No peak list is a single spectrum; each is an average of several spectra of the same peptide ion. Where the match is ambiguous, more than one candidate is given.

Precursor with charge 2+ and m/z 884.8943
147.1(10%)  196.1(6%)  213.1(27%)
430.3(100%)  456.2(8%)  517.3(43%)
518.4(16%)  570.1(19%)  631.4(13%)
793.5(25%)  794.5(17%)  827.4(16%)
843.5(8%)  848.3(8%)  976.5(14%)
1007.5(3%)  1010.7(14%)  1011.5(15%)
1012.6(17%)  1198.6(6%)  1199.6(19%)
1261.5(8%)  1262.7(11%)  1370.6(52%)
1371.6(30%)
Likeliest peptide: DPWGNDYQYLSPGEK
Confidence: high
Monoisotopic mass: 1767.7740 Da; Residues whose order the peaks leave open: D6-Y7, Y9-L10, P12-E14
Annotated peaks:
mz,ion
147.1,y1
196.1,b2-NH3
213.1,b2
430.3,y4
456.2,b4
517.3,y5
518.4,y5 13C
570.1,b5
793.5,y7
827.4,y14^2
848.3,b7
976.5,b8
1199.6,y10
1370.6,y12
1371.6,y12 13C

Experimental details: Organism of origin: Escherichia coli. How were the ions fragmented? By HCD. Low-resolution MS/MS; allow 0.5 m/z on fragment masses.